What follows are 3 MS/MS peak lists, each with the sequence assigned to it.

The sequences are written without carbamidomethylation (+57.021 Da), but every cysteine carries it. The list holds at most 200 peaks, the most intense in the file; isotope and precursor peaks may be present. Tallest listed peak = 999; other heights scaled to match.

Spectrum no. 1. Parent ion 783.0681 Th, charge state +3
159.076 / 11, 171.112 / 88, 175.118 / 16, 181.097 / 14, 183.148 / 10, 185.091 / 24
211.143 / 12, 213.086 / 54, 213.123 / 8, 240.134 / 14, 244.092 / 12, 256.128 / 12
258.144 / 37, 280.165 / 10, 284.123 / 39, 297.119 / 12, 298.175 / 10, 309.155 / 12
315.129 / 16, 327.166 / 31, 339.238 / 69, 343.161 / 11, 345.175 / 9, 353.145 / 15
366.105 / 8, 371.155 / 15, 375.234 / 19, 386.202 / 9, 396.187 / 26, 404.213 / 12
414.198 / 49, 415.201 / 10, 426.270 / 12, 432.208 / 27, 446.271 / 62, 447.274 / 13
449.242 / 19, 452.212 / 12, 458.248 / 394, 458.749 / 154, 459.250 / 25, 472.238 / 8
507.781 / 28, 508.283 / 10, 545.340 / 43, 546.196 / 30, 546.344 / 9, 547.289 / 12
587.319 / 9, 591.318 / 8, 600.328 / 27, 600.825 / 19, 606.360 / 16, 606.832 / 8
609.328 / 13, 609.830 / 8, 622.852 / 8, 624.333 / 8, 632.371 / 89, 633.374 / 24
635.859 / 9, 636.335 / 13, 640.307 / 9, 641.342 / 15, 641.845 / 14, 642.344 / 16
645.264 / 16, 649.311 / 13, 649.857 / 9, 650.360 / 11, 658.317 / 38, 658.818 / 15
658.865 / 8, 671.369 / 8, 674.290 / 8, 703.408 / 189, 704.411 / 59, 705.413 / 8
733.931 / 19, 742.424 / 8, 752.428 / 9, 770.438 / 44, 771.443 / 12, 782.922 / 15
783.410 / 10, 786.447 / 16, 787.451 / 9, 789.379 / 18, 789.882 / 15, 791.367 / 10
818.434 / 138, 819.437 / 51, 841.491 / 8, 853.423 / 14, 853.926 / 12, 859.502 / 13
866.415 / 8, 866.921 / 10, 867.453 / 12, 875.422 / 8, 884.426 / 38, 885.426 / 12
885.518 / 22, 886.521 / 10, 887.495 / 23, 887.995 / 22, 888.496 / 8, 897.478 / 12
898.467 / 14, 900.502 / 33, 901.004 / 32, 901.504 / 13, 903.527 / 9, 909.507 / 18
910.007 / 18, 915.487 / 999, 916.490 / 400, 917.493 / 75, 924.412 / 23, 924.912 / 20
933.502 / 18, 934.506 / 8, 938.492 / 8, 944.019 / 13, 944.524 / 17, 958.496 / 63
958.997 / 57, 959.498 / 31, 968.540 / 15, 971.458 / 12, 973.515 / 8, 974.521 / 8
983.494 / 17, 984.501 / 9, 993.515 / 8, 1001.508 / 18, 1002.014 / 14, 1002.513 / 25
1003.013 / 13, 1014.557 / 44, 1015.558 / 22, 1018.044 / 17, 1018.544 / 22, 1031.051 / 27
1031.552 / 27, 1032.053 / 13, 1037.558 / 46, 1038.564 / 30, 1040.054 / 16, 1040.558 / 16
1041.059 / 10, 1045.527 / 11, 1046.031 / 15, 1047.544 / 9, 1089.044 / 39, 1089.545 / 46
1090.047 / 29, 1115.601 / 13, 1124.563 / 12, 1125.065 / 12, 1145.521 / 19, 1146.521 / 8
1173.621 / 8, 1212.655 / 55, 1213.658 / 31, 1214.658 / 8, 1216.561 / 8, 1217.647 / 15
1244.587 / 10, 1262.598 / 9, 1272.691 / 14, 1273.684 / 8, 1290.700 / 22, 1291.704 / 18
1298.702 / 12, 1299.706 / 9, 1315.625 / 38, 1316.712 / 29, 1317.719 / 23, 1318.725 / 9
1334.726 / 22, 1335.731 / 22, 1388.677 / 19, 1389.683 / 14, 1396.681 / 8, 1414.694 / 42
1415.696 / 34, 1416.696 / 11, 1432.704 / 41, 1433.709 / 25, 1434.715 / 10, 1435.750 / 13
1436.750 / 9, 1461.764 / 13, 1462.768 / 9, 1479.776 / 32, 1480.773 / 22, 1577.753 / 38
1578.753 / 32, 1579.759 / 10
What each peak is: 175.118 -> y1; 375.234 -> y3; 446.271 -> y4; 545.340 -> y5; 632.371 -> y6; 703.408 -> y7; 818.434 -> y8; 915.487 -> y9; 458.248 -> y9^2+; 1014.557 -> y10; 507.781 -> y10^2+; 1115.601 -> y11; 1212.655 -> y12; 606.832 -> y12^2+; 1577.753 -> y15; 789.379 -> y15^2+; 853.423 -> y16^2+; 958.496 -> y18^2+; 1045.527 -> y20^2+; 1089.044 -> y21^2+; 1124.563 -> y22^2+; 171.112 -> b2; 258.144 -> b3; 345.175 -> b4; 432.208 -> b5; 642.344 -> b7; 770.438 -> b8; 968.540 -> b10; 1432.704 -> b14; 897.478 -> y9-H2O; 898.467 -> y9-NH3; 449.242 -> y9-H2O^2+; 641.342 -> y13-H3PO4^2+; 1479.776 -> y15-H3PO4; 909.507 -> y18-H3PO4^2+; 1040.054 -> y21-H3PO4^2+; 240.134 -> b3-H2O; 327.166 -> b4-H2O; 414.198 -> b5-H2O; 624.333 -> b7-H2O; 752.428 -> b8-H2O; 1037.558 -> b11-H3PO4; 1315.625 -> b13-H2O; 658.317 -> b13-H2O^2+; 1334.726 -> b14-H3PO4; 1414.694 -> b14-H2O; 404.213 -> a5; 159.076 -> internal AS; 183.148 -> internal PL-CO; 185.091 -> internal SP; 211.143 -> internal PL; 213.086 -> internal PD; 280.165 -> internal SPL-H2O; 284.123 -> internal PDA; 298.175 -> internal SPL; 339.238 -> internal PLK; 366.105 -> internal PTS[+79.9663]; 371.155 -> internal PDAS; 426.270 -> internal SPLK; 415.201 -> b5-H2O isotope; 447.274 -> y4 isotope; 458.749 -> y9^2+ isotope; 459.250 -> y9^2+ 2nd isotope; 508.283 -> y10^2+ isotope; 546.344 -> y5 isotope; 633.374 -> y6 isotope; 641.845 -> y13-H3PO4^2+ isotope; 658.818 -> b13-H2O^2+ isotope; 704.411 -> y7 isotope; 705.413 -> y7 2nd isotope; 771.443 -> b8 isotope; 789.882 -> y15^2+ isotope; 819.437 -> y8 isotope; 853.926 -> y16^2+ isotope; 910.007 -> y18-H3PO4^2+ isotope; 916.490 -> y9 isotope; 917.493 -> y9 2nd isotope; 958.997 -> y18^2+ isotope; 959.498 -> y18^2+ 2nd isotope; 1015.558 -> y10 isotope; 1038.564 -> b11-H3PO4 isotope; 1040.558 -> y21-H3PO4^2+ isotope; 1041.059 -> y21-H3PO4^2+ 2nd isotope; 1046.031 -> y20^2+ isotope; 1089.545 -> y21^2+ isotope; 1090.047 -> y21^2+ 2nd isotope; 1125.065 -> y22^2+ isotope; 1213.658 -> y12 isotope; 1214.658 -> y12 2nd isotope; 1335.731 -> b14-H3PO4 isotope; 1415.696 -> b14-H2O isotope; 1416.696 -> b14-H2O 2nd isotope; 1433.709 -> b14 isotope; 1434.715 -> b14 2nd isotope; 1480.773 -> y15-H3PO4 isotope; 1578.753 -> y15 isotope; 1579.759 -> y15 2nd isotope
Sequence: VASSSPLKPTS[+79.9663]PTVPDASVASLR (confident)
Error: -0.3 ppm
Share of listed intensity explained: 76%
Measured neutral mass: 2346.182 Da
Order not shown by the fragments: P6-L7, P9-T10, S21-L22

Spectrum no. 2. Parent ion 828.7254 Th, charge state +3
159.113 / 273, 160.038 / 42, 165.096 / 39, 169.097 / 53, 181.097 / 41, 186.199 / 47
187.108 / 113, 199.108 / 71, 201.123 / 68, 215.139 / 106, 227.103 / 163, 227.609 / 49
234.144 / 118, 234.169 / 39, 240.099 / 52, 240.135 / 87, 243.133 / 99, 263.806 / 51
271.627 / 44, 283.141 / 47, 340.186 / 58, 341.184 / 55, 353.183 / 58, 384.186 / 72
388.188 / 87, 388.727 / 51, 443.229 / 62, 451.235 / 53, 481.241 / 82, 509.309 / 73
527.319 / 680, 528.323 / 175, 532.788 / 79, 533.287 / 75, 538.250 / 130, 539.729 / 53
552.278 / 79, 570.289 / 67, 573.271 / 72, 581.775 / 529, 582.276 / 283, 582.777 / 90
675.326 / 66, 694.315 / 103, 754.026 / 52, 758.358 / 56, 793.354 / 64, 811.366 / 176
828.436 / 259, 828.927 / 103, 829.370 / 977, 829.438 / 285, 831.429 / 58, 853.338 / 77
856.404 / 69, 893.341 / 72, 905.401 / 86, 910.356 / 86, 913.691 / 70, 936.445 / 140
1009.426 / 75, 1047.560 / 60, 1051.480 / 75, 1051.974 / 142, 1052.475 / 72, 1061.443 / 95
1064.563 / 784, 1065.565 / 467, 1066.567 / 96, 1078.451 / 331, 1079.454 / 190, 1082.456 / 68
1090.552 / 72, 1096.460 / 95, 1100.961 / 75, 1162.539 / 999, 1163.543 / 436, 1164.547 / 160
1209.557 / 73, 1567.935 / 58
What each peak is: 234.144 -> y2; 527.319 -> y5; 694.315 -> y6; 936.445 -> y8; 1162.539 -> y10; 581.775 -> y10^2+; 243.133 -> b2; 853.338 -> b7; 910.356 -> b8; 1009.426 -> b9; 1096.460 -> b10; 1209.557 -> b11; 509.309 -> y5-H2O; 1064.563 -> y10-H3PO4; 532.788 -> y10-H3PO4^2+; 388.188 -> b3-H2O; 893.341 -> b8-NH3; 1078.451 -> b10-H2O; 215.139 -> a2; 159.113 -> internal VS-CO; 169.097 -> internal VS-H2O; 187.108 -> internal VS; 199.108 -> internal PE-CO; 201.123 -> internal SL; 227.103 -> internal PE; 340.186 -> internal LPE; 528.323 -> y5 isotope; 533.287 -> y10-H3PO4^2+ isotope; 582.276 -> y10^2+ isotope; 582.777 -> y10^2+ 2nd isotope; 1065.565 -> y10-H3PO4 isotope; 1066.567 -> y10-H3PO4 2nd isotope; 1079.454 -> b10-H2O isotope; 1163.543 -> y10 isotope; 1164.547 -> y10 2nd isotope
Sequence: ELYMNSDGVSLLPELES[+79.9663]PPVSK (confident)
Error: +0.0 ppm
Share of listed intensity explained: 63%
Measured neutral mass: 2483.154 Da
Order not shown by the fragments: E1-L2, Y3-D7, P13-E14, L15-E16, P18-V20, S21-K22

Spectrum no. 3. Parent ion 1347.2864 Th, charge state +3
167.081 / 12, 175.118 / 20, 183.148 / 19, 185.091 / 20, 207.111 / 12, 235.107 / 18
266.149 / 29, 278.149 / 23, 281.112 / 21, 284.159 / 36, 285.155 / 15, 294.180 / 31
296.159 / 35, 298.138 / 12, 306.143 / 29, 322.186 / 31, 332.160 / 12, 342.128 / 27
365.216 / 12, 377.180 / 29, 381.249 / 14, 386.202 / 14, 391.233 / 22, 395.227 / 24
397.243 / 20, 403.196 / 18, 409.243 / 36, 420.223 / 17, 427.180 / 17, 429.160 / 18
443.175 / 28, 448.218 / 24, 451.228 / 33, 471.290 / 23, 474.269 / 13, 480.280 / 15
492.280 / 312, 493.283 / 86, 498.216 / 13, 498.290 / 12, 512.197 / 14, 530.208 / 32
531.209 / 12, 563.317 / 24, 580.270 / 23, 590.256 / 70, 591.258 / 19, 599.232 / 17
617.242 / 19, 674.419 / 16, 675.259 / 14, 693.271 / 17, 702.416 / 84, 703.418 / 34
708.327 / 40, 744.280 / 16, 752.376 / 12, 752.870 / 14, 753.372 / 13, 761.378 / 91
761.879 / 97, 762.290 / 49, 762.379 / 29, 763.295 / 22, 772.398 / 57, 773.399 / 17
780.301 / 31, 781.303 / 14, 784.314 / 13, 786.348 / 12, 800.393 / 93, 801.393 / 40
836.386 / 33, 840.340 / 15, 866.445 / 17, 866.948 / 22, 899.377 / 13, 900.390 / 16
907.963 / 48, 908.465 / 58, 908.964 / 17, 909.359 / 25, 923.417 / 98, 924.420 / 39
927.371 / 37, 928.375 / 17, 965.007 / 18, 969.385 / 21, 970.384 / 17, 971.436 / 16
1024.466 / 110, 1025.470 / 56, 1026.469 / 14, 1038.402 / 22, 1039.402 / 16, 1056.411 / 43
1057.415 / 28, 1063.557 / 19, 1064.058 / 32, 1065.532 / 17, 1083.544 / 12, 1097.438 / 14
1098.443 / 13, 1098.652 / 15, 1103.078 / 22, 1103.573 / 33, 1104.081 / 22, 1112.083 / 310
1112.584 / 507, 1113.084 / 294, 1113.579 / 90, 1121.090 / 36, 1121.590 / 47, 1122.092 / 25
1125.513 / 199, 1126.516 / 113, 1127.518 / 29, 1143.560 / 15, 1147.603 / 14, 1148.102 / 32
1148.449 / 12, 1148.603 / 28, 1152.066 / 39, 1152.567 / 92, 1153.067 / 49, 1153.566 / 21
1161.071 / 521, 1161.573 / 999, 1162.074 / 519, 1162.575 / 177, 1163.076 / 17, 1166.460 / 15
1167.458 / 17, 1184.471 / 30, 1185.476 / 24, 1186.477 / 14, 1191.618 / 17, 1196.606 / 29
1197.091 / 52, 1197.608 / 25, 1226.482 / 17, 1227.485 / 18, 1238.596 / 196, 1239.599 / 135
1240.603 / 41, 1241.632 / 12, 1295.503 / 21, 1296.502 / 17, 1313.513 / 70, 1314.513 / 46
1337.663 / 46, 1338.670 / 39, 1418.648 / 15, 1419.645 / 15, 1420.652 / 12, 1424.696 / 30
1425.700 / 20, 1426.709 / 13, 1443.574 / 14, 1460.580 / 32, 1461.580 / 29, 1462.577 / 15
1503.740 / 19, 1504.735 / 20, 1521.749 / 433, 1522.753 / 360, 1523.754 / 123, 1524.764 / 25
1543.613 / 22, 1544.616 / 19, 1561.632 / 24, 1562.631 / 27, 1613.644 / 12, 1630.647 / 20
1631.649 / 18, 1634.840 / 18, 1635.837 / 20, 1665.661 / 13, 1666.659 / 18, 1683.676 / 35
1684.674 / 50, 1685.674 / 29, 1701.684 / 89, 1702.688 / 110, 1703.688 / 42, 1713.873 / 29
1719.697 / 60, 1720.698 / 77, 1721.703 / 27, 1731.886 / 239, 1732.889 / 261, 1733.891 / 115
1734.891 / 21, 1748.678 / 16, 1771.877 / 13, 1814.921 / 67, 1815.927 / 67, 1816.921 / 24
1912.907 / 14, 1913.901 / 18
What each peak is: 175.118 -> y1; 322.186 -> y2; 451.228 -> y3; 580.270 -> y4; 708.327 -> y5; 836.386 -> y6; 923.417 -> y7; 1024.466 -> y8; 1125.513 -> y9; 1238.596 -> y10; 1337.663 -> y11; 1424.696 -> y12; 1521.749 -> y13; 761.378 -> y13^2+; 1634.840 -> y14; 1731.886 -> y15; 866.445 -> y15^2+; 1912.907 -> y16; 1161.071 -> y20^2+; 185.091 -> b2; 429.160 -> b4; 530.208 -> b5; 617.242 -> b6; 780.301 -> b7; 927.371 -> b8; 1056.411 -> b9; 1184.471 -> b10; 1313.513 -> b11; 1460.580 -> b12; 1561.632 -> b13; 1719.697 -> b15; 1503.740 -> y13-H2O; 1504.735 -> y13-NH3; 752.376 -> y13-H2O^2+; 752.870 -> y13-NH3^2+; 1713.873 -> y15-H2O; 1814.921 -> y16-H3PO4; 907.963 -> y16-H3PO4^2+; 1063.557 -> y19-H3PO4^2+; 1112.083 -> y20-H3PO4^2+; 1152.066 -> y20-H2O^2+; 1152.567 -> y20-NH3^2+; 1147.603 -> y21-H3PO4^2+; 1241.632 -> y23-H3PO4^2+; 167.081 -> b2-H2O; 512.197 -> b5-H2O; 599.232 -> b6-H2O; 762.290 -> b7-H2O; 909.359 -> b8-H2O; 1038.402 -> b9-H2O; 1166.460 -> b10-H2O; 1295.503 -> b11-H2O; 1543.613 -> b13-H2O; 1630.647 -> b14-H2O; 1701.684 -> b15-H2O; 899.377 -> a8; 266.149 -> internal APP; 278.149 -> internal PPT-H2O; 284.159 -> internal PSV; 296.159 -> internal PPT; 342.128 -> internal PED; 395.227 -> internal PLPS; 397.243 -> internal LPSV; 409.243 -> internal PPTL; 443.175 -> internal PEDT; 498.290 -> internal PSVLT; 590.256 -> internal PPTLT[+79.9663]; 693.271 -> internal PEDTSY; 531.209 -> b5 isotope; 591.258 -> internal PPTLT[+79.9663] isotope; 753.372 -> y13-NH3^2+ isotope; 761.879 -> y13^2+ isotope; 762.379 -> y13^2+ 2nd isotope; 763.295 -> b7-H2O isotope; 781.303 -> b7 isotope; 866.948 -> y15^2+ isotope; 908.465 -> y16-H3PO4^2+ isotope; 908.964 -> y16-H3PO4^2+ 2nd isotope; 924.420 -> y7 isotope; 928.375 -> b8 isotope; 1025.470 -> y8 isotope; 1026.469 -> y8 2nd isotope; 1039.402 -> b9-H2O isotope; 1057.415 -> b9 isotope; 1064.058 -> y19-H3PO4^2+ isotope; 1112.584 -> y20-H3PO4^2+ isotope; 1113.084 -> y20-H3PO4^2+ 2nd isotope; 1113.579 -> y20-H3PO4^2+ 3rd isotope; 1126.516 -> y9 isotope; 1127.518 -> y9 2nd isotope; 1148.102 -> y21-H3PO4^2+ isotope; 1148.603 -> y21-H3PO4^2+ 2nd isotope; 1153.067 -> y20-NH3^2+ isotope; 1153.566 -> y20-NH3^2+ 2nd isotope; 1161.573 -> y20^2+ isotope; 1162.074 -> y20^2+ 2nd isotope; 1162.575 -> y20^2+ 3rd isotope; 1167.458 -> b10-H2O isotope; 1185.476 -> b10 isotope; 1186.477 -> b10 2nd isotope; 1239.599 -> y10 isotope; 1240.603 -> y10 2nd isotope; 1296.502 -> b11-H2O isotope; 1314.513 -> b11 isotope; 1338.670 -> y11 isotope; 1425.700 -> y12 isotope; 1426.709 -> y12 2nd isotope; 1461.580 -> b12 isotope; 1462.577 -> b12 2nd isotope; 1522.753 -> y13 isotope; 1523.754 -> y13 2nd isotope; 1524.764 -> y13 3rd isotope; 1544.616 -> b13-H2O isotope; 1562.631 -> b13 isotope; 1631.649 -> b14-H2O isotope; 1635.837 -> y14 isotope; 1702.688 -> b15-H2O isotope; 1703.688 -> b15-H2O 2nd isotope; 1720.698 -> b15 isotope; 1721.703 -> b15 2nd isotope; 1732.889 -> y15 isotope; 1733.891 -> y15 2nd isotope; 1734.891 -> y15 3rd isotope; 1815.927 -> y16-H3PO4 isotope; 1816.921 -> y16-H3PO4 2nd isotope; 1913.901 -> y16 isotope
Sequence: SPEDTSYFEQEFTSAPPTLT[+79.9663]PLPSVLTTSQQEEFR (confident)
Error: +1.8 ppm
Share of listed intensity explained: 82%
Measured neutral mass: 4038.837 Da
Order not shown by the fragments: S1-P2, E3-D4, S14-A15, P16-L19

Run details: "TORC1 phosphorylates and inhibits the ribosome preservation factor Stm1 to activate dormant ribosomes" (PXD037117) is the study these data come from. The study covers Saccharomyces cerevisiae and Homo sapiens. Note that the instrument was Orbitrap Fusion Lumos.